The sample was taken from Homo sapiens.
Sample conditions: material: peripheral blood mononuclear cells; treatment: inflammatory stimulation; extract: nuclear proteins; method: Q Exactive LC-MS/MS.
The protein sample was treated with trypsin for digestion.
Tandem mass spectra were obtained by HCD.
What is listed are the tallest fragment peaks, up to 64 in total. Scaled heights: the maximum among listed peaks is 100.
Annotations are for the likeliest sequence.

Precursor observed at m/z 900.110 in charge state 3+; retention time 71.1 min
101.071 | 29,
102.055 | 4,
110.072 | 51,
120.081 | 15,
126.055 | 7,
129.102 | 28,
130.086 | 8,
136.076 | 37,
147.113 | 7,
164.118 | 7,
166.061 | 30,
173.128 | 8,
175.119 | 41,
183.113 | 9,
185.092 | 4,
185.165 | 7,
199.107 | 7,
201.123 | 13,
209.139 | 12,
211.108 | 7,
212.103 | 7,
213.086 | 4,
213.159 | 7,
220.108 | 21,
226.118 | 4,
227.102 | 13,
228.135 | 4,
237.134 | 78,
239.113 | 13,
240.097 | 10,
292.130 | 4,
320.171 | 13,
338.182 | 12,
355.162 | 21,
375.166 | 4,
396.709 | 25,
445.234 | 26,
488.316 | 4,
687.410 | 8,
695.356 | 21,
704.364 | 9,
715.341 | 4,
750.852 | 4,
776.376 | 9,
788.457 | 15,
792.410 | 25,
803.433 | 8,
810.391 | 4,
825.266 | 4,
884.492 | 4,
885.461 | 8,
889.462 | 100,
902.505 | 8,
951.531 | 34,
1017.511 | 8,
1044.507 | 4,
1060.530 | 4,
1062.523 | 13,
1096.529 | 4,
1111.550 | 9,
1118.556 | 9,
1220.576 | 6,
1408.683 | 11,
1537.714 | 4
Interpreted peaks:
- 175.119: y1
- 695.356: y6
- 792.410: y7
- 396.709: y7^2+
- 889.462: y8
- 445.234: y8^2+
- 1017.511: y9
- 1118.556: y10
- 704.364: b6
- 803.433: b7
- 902.505: b8
- 1062.523: b9
- 211.108: b2-H2O
- 884.492: b8-H2O
- 102.055: a1
- 201.123: a2
- 199.107: int PE-CO
- 209.139: int HV-CO
- 226.118: int QP
- 227.102: int PE
- 228.135: int VQ
- 237.134: int HV
- 292.130: int QY
- 355.162: int PEQ
- 101.071: immonium Q
- 110.072: immonium H
- 136.076: immonium Y
Putative peptide: EVQPLHVVC[+57.0215]PEQYTQPPPAQSHR selected as M+1
Chance of being right: 80%
Close rivals: EVQPLHVVC[+57.0215]PEQ[+0.9840]YTQPPPAQSHR (confidence 10%)
Protein's organism: Homo sapiens; Precursor neutral mass: 2697.308 Da (M+1 peak)